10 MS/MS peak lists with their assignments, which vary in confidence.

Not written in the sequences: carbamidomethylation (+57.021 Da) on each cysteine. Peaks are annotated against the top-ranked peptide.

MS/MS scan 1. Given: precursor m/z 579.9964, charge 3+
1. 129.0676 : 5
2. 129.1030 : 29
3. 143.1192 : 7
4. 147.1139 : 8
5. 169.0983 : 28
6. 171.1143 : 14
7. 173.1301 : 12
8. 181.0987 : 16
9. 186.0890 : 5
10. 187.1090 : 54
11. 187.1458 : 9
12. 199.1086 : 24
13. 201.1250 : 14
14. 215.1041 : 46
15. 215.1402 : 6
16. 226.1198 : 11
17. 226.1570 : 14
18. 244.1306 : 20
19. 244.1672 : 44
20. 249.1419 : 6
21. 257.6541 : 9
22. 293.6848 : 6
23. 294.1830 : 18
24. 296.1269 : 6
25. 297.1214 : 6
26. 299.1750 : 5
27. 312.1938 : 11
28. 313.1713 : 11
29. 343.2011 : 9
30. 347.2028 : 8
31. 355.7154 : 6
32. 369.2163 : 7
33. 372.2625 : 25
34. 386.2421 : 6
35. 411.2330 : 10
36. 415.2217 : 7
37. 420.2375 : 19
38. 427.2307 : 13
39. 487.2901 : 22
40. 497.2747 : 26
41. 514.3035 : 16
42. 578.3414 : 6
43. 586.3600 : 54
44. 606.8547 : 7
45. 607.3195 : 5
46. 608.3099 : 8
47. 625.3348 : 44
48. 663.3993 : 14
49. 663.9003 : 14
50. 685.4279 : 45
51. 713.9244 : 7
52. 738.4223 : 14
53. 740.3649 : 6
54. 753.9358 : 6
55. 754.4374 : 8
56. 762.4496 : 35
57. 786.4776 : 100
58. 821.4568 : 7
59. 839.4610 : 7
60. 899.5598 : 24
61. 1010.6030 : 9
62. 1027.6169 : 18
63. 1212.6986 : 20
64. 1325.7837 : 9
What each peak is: 147.1139 y1 +K, 244.1672 y2 +P, 372.2625 y3 +K, 487.2901 y4 +D, 586.3600 y5 +V, 293.6848 y5(2+), 685.4279 y6 +V, 786.4776 y7 +T, 899.5598 y8 +I, 1027.6169 y9 +Q, 578.3414 y10(2+) +Q, 1212.6986 y11 +G, 606.8547 y11(2+), 1325.7837 y12 +L, 663.3993 y12(2+), 713.9244 y13(2+) +T, 762.4496 y14(2+) +P, 215.1041 b2 +VD, 129.1030 y1-H2O, 226.1570 y2-H2O, 1010.6030 y9-NH3, 753.9358 y14-NH3(2+), 187.1090 a2, 143.1192 internal LG-CO, 171.1143 internal LG, 173.1301 internal TV-CO, 181.0987 internal PT-H2O, 186.0890 internal GQ, 187.1458 internal TL-CO, 199.1086 internal PT, 201.1250 internal TV, 215.1402 internal TL, 244.1306 internal DK, 294.1830 internal PTL-H2O, 299.1750 internal LGQ, 312.1938 internal PTL, 343.2011 internal QIT, 369.2163 internal PTLG, 415.2217 internal TVVD, 427.2307 internal LGQQ, 497.2747 internal PTLGQ, 625.3348 internal PTLGQQ, 663.9003 y12(2+) 13C, 754.4374 y14-NH3(2+) 13C
Interpretation: VDPTLGQQITVVDKPK 99%
PTMs: none | Chemical formula: C77H132N20O25 | Species: Trichoplusia ni | Stretches of unproven order: V1-D2

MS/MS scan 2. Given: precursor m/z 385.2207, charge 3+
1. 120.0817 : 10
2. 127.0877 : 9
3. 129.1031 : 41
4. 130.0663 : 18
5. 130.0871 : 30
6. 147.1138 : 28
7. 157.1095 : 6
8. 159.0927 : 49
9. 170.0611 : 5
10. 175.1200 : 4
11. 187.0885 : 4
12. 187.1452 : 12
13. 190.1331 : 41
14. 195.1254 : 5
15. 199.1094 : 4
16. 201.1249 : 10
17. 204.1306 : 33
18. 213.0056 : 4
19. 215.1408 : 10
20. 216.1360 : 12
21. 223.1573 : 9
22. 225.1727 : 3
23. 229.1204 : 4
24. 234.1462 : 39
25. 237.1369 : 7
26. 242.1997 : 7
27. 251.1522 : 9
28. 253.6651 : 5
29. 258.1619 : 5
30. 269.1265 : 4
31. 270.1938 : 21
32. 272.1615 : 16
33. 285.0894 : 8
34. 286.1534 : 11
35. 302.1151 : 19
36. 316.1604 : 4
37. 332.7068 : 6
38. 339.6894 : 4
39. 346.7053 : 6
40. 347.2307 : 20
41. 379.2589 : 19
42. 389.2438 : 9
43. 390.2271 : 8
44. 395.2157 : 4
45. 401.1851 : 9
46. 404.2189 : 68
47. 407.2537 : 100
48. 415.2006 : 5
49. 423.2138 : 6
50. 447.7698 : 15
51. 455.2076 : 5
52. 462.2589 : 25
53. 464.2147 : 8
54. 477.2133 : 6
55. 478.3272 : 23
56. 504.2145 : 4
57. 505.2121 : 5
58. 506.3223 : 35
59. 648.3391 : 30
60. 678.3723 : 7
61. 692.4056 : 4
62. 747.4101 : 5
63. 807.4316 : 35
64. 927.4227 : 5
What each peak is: 147.1138 y1 +K, 234.1462 y2 +S, 347.2307 y3 +L, 462.2589 y4 +D, 648.3391 y5 +W, 747.4101 y6 +V, 270.1938 b2 +RL, 407.2537 b3 +H, 204.1306 b3(2+), 506.3223 b4 +V, 253.6651 b4(2+), 692.4056 b5 +W, 346.7053 b5(2+), 807.4316 b6 +D, 404.2189 b6(2+), 129.1031 y1-H2O, 130.0871 y1-NH3, 216.1360 y2-H2O, 316.1604 y5-NH3(2+), 127.0877 b2-NH3(2+), 389.2438 b3-H2O, 390.2271 b3-NH3, 195.1254 b3-H2O(2+), 395.2157 b6-H2O(2+), 242.1997 a2, 379.2589 a3, 478.3272 a4, 201.1249 internal LS, 223.1573 internal LH-CO, 229.1204 internal DL, 237.1369 internal HV, 251.1522 internal LH, 302.1151 internal WD, 401.1851 internal VWD, 415.2006 internal WDL, 423.2138 internal HVW, 159.0927 immonium W
Interpretation: RLHVWDLSK 99%
PTMs: none | Chemical formula: C53H84N16O13 | Species: Trichoplusia ni | Stretches of unproven order: R1-L2

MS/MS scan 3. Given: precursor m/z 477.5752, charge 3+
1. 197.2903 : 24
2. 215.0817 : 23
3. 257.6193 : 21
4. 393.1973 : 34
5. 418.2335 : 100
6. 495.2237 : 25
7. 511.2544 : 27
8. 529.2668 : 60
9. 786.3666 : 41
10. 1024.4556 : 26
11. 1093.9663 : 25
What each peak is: 418.2335 y4, 529.2668 b5, 786.3666 y7-NH3, 393.1973 y7-H2O(2+), 511.2544 b5-H2O
Interpretation: QATVEVQEQPSSK 60% / anything else 40%

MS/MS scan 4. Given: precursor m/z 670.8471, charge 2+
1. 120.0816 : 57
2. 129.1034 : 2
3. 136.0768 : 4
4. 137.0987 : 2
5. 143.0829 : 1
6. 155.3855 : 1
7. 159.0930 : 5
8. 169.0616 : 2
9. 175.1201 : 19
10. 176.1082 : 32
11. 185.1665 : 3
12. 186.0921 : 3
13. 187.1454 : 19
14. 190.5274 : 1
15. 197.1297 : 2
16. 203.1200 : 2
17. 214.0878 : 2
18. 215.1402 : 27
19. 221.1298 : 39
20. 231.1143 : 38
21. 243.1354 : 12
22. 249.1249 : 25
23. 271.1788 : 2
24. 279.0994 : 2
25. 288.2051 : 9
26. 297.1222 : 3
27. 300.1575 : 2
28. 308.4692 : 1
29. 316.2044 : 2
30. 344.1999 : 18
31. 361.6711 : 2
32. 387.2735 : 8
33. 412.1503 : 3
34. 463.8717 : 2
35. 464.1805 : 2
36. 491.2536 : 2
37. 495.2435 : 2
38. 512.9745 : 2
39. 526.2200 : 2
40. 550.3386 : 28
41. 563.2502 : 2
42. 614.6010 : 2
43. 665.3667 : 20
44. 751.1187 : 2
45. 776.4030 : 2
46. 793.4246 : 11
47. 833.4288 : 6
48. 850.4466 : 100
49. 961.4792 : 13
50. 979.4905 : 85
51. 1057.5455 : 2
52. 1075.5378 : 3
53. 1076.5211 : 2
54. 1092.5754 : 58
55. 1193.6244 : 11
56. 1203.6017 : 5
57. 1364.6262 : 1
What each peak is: 175.1201 y1 +R, 288.2051 y2 +L, 387.2735 y3 +V, 550.3386 y4 +Y, 665.3667 y5 +D, 793.4246 y6 +Q, 850.4466 y7 +G, 979.4905 y8 +E, 1092.5754 y9 +L, 1193.6244 y10 +T, 249.1249 b2 +FT, 491.2536 b4 +LE, 271.1788 y2-NH3, 776.4030 y6-NH3, 833.4288 y7-NH3, 961.4792 y8-H2O, 231.1143 b2-H2O, 344.1999 b3-H2O, 221.1298 a2, 187.1454 internal TL-CO, 197.1297 internal TL-H2O, 215.1402 internal TL, 243.1354 internal LE, 279.0994 internal DY, 300.1575 internal LEG, 464.1805 internal GQDY, 120.0816 immonium F, 136.0768 immonium Y
Interpretation: FTLEGQDYVLR 99%
PTMs: none | Chemical formula: C61H93N15O19 | Species: Trichoplusia ni | Stretches of unproven order: none

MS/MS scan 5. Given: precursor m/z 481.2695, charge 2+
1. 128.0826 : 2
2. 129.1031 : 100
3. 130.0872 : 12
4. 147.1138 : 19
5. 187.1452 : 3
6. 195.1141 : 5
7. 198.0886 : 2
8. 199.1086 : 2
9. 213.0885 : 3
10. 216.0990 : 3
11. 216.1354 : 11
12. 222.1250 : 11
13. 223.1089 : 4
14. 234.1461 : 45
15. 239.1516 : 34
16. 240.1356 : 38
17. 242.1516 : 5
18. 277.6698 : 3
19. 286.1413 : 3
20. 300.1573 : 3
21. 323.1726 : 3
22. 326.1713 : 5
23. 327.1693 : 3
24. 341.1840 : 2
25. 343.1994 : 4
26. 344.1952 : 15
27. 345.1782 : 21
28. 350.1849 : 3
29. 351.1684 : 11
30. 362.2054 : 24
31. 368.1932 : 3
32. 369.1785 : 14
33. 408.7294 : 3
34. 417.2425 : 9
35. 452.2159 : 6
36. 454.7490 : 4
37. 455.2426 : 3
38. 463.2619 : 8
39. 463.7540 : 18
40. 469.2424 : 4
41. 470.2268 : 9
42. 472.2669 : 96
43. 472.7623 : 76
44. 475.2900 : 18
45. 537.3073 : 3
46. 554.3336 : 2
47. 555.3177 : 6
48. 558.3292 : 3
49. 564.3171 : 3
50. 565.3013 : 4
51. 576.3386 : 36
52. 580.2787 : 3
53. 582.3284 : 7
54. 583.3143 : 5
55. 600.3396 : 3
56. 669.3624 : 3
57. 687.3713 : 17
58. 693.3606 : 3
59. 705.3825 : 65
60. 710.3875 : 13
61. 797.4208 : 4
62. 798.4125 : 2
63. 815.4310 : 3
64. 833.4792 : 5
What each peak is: 147.1138 y1 +K, 234.1461 y2 +S, 362.2054 y3 +Q, 475.2900 y4 +I, 576.3386 y5 +T, 705.3825 y6 +E, 833.4792 y7 +K, 417.2425 y7(2+), 600.3396 b5, 815.4310 b7 +QS, 129.1031 y1-H2O, 130.0872 y1-NH3, 216.1354 y2-H2O, 344.1952 y3-H2O, 345.1782 y3-NH3, 558.3292 y5-H2O, 687.3713 y6-H2O, 408.7294 y7-NH3(2+), 239.1516 b2-H2O, 240.1356 b2-NH3, 368.1932 b3-H2O, 369.1785 b3-NH3, 469.2424 b4-H2O, 470.2268 b4-NH3, 582.3284 b5-H2O, 583.3143 b5-NH3, 710.3875 b6-H2O, 797.4208 b7-H2O, 472.2669 parent-H2O(2+), 472.7623 parent-NH3(2+), 198.0886 internal QS-H2O, 216.0990 internal QS, 242.1516 internal IQ, 343.1994 internal TIQ
Interpretation: QKETIQSK 99%
PTMs: none | Chemical formula: C40H72N12O15 | Stretches of unproven order: none

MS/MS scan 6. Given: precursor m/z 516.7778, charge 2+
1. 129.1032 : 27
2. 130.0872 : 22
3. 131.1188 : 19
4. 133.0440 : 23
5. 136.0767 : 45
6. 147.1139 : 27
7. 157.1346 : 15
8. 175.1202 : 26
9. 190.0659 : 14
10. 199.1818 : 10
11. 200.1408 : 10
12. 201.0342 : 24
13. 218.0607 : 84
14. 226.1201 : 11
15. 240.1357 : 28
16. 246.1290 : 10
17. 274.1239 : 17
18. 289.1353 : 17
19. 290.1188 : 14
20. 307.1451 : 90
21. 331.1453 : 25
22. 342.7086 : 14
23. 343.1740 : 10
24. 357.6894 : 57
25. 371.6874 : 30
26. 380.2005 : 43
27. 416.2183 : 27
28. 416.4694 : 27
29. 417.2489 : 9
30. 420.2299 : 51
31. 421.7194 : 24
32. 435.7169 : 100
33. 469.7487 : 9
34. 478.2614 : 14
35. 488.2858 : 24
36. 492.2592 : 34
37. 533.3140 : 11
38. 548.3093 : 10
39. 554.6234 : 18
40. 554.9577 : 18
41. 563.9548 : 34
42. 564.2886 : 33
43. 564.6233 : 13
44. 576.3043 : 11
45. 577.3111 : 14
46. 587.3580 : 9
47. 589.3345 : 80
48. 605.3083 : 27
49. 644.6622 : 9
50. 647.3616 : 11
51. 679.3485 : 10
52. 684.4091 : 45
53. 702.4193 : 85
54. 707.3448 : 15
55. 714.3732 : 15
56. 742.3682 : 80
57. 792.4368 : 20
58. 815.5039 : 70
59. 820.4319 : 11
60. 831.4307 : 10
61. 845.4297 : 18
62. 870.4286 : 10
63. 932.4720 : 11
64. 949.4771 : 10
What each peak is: 175.1202 y1 +R, 417.2489 y3 +LE, 488.2858 y4 +A, 589.3345 y5 +T, 702.4193 y6 +L, 815.5039 y7 +L, 218.0607 b2 +GC, 331.1453 b3 +L, 684.4091 y6-H2O, 342.7086 y6-H2O(2+), 190.0659 a2, 133.0440 immonium C(cam)
Interpretation: GCLLTALER 99%
PTMs: only the fixed ones | Chemical formula: C43H77N13O14S | Species: Trichoplusia ni | Stretches of unproven order: G1-C2, L7-E8

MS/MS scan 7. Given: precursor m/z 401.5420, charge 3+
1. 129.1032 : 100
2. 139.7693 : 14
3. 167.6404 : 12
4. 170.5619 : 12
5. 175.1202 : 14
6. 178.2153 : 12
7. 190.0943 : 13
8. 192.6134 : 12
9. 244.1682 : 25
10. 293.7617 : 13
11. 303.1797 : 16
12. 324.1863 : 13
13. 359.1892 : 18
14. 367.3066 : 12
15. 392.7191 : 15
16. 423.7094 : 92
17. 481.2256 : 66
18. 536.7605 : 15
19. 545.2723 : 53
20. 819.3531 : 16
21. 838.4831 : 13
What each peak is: 175.1202 y1 +R, 303.1797 y2 +Q, 359.1892 y5(2+) +REE, 423.7094 y6(2+) +E, 481.2256 y7(2+) +D, 545.2723 y8(2+) +K, 536.7605 y8-NH3(2+)
Interpretation: LKDEREEQR 99%
PTMs: none | Chemical formula: C48H83N17O19 | Species: Trichoplusia ni | Stretches of unproven order: R5-E7

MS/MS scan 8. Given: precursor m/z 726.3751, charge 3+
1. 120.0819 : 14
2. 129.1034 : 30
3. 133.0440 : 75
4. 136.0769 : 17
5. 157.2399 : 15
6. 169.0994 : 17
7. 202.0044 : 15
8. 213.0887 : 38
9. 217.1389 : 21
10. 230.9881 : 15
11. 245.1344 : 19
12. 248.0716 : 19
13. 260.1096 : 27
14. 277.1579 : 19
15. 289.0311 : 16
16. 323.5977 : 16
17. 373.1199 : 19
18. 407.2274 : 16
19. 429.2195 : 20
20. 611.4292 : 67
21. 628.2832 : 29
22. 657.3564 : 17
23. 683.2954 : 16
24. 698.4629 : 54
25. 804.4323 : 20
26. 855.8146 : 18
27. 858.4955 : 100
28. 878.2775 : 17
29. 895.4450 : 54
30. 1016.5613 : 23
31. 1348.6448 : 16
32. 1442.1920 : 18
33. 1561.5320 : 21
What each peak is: 611.4292 y5, 698.4629 y6 +S, 858.4955 y7 +C, 1016.5613 y9 +SA, 1348.6448 y12 +CGD, 245.1344 b2 +ML, 429.2195 b4-H2O, 217.1389 a2, 133.0440 immonium C(cam)
Interpretation: MLTTLIGVCGDSACSPLLLR 90%
PTMs: only the fixed ones | Chemical formula: C92H161N25O29S3 | Species: Trichoplusia ni | Stretches of unproven order: M1-L2, T3-V8, C9-D11, S12-A13, P16-R20

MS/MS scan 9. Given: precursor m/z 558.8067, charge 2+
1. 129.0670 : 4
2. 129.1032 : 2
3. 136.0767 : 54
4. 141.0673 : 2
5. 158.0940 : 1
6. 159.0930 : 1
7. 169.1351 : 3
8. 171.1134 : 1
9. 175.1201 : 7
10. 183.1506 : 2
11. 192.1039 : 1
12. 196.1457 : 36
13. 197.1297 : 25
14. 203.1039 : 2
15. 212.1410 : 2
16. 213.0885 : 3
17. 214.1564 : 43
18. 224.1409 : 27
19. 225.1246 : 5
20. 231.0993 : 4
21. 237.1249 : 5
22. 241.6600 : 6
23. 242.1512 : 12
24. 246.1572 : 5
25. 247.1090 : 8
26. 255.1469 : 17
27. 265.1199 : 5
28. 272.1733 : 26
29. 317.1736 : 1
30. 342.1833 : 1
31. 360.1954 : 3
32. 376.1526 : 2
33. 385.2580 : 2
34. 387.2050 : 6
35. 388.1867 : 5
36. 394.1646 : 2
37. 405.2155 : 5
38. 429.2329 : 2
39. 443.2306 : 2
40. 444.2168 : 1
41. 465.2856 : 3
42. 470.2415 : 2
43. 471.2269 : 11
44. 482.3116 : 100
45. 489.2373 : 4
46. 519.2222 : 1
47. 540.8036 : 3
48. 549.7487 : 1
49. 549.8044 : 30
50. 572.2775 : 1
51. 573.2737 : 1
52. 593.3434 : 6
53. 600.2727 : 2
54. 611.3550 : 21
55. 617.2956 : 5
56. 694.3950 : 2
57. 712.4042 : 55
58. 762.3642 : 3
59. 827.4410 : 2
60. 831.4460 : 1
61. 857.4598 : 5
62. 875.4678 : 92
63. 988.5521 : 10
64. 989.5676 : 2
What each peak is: 175.1201 y1 +R, 272.1733 y2 +P, 385.2580 y3 +L, 482.3116 y4 +P, 241.6600 y4(2+), 611.3550 y5 +E, 712.4042 y6 +T, 875.4678 y7 +Y, 988.5521 y8 +L, 242.1512 b2 +QL, 405.2155 b3 +Y, 158.0940 y1-NH3, 255.1469 y2-NH3, 465.2856 y4-NH3, 593.3434 y5-H2O, 694.3950 y6-H2O, 857.4598 y7-H2O, 429.2329 y7-H2O(2+), 224.1409 b2-H2O, 225.1246 b2-NH3, 387.2050 b3-H2O, 388.1867 b3-NH3, 489.2373 b4-NH3, 617.2956 b5-H2O, 827.4410 b7-H2O, 214.1564 a2, 549.8044 parent-H2O(2+), 203.1039 internal TE-CO, 213.0885 internal TE-H2O, 231.0993 internal TE, 237.1249 internal YT-CO, 247.1090 internal YT-H2O, 265.1199 internal YT, 376.1526 internal YTE-H2O, 394.1646 internal YTE, 136.0767 immonium Y
Interpretation: QLYTEPLPR 99%
PTMs: none | Chemical formula: C51H81N13O15 | Species: Trichoplusia ni | Stretches of unproven order: none

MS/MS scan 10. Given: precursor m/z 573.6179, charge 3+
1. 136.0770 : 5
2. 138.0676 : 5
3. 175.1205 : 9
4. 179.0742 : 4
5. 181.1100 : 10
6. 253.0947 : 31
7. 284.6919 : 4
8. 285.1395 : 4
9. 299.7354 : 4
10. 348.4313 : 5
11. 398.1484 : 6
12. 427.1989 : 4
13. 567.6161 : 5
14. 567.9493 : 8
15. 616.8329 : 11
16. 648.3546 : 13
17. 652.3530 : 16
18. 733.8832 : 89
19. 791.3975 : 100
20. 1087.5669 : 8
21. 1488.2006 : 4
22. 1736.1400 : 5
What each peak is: 175.1205 y1 +R, 648.3546 y5, 616.8329 y10(2+), 652.3530 y11(2+) +A, 733.8832 y12(2+) +Y, 791.3975 y13(2+) +D, 253.0947 b2 +HD, 1087.5669 y9-NH3, 398.1484 b3-H2O, 567.6161 parent-H2O(3+), 567.9493 parent-NH3(3+), 136.0770 immonium Y
Interpretation: HDYAQAQTRPTQFR 90%
PTMs: none | Chemical formula: C74H111N25O23 | Species: Trichoplusia ni | Stretches of unproven order: Q5-R9, P10-F13

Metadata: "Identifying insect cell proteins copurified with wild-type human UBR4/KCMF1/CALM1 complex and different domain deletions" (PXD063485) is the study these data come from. This sample is of Trichoplusia ni origin. Experimental condition: strain: High Five cells; material: purified recombinant human UBR4/KCMF1/CALM1 complex with copurified insect proteins; extract: HisTrap affinity and size-exclusion purification. Digestion enzyme: trypsin. The measurements used Orbitrap Exploris 480 as the mass spectrometer and HCD for fragmentation.